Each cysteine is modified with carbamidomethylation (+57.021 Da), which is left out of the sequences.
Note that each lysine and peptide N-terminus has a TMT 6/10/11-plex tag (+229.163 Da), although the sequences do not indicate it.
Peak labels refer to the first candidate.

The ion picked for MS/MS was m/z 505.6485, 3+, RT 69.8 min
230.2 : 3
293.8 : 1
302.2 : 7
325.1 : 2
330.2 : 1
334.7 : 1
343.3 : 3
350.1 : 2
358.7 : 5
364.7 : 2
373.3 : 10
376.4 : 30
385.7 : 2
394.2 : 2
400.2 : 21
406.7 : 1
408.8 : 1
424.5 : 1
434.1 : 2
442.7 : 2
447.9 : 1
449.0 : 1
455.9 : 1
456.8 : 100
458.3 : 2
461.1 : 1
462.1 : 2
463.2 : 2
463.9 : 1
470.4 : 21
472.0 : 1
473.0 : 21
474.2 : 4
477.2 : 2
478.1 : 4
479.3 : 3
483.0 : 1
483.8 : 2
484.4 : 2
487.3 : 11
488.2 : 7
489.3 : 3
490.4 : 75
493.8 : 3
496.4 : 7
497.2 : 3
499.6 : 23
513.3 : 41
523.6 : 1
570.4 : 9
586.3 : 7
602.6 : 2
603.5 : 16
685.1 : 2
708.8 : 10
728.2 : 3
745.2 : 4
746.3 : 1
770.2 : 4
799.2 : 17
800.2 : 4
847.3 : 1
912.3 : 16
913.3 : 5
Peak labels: 376.4 y1 +K, 490.4 y2 +N, 603.5 y3 +L, 358.7 y4++ +L, 343.3 b4++, 400.2 b5++ +N, 456.8 b6++ +L, 513.3 b7++ +L, 570.4 b8++ +N, 499.6 parent-H2O+++
Peptide: DNLLNLLNK
Match probability: 99%
Not ruled out: none in contention
Modifications: only the fixed ones
Calculated mass: 1513.9234 Da
Share of listed intensity explained: 59%
Bonds covered: 5 of 8
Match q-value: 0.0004
Protein: Isoform 2 of Serine/threonine-protein kinase PLK4 (Plk4, Q64702-2)
Order not fixed by the main ion series: D1-L4

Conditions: Sample organism: Mus musculus. Proteolysis: trypsin. Fragmentation method: CID. MS2 resolution: low (0.5 m/z tolerance).